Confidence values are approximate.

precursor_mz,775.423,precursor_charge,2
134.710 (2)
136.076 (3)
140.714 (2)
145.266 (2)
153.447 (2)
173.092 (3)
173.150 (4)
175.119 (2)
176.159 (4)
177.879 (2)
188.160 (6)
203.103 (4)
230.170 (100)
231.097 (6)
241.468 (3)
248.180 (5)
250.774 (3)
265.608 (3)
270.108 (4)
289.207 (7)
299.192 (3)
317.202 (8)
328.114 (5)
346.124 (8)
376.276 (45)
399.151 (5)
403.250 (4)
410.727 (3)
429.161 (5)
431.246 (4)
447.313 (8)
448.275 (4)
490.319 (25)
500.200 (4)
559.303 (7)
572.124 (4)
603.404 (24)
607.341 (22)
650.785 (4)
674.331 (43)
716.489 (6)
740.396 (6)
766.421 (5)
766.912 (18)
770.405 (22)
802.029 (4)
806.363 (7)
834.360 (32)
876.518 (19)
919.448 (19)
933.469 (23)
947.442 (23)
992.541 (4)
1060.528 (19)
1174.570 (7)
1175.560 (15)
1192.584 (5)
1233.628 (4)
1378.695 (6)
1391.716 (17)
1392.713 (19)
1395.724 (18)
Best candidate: (tmt)-SNQDC(cam)IINK(tmt) - 0.99
Molecular formula: C59[13C]8H114N16[15N]2O21S
Calculated mass: 1548.8336 Da
Bonds covered: 8 of 8
Protein match: Nuclear receptor subfamily 2 group C member 2 (NR2C2, P49116)
Protein positions: 155-163
Neutral mass: 1548.831 Da
Residues the ladder does not order: none
Interpreted peaks:
| m/z | ion |
|---|---|
| 376.276 | y1 |
| 490.319 | y2 |
| 603.404 | y3 |
| 716.489 | y4 |
| 876.518 | y5 |
| 317.202 | b1 |
| 431.246 | b2 |
| 559.303 | b3 |
| 674.331 | b4 |
| 834.360 | b5 |
| 947.442 | b6 |
| 1060.528 | b7 |
| 1174.570 | b8 |
| 289.207 | a1 |
| 403.250 | a2 |
| 806.363 | a5 |
| 919.448 | a6 |
| 766.421 | p-H2O++ |
| 766.912 | p-NH3++ |
| 230.170 | whole tag |

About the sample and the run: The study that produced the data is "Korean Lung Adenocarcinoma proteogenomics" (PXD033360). The sample derives from Homo sapiens. The sample: material: lung tissue; clinical group: never-smoker lung adenocarcinoma without EGFR or ALK alteration; extract: tryptic peptides, high-pH reversed-phase fraction, global proteome; fraction: 13. The peptides come from proteins digested with trypsin. Instrument: Q Exactive; fragmentation: HCD.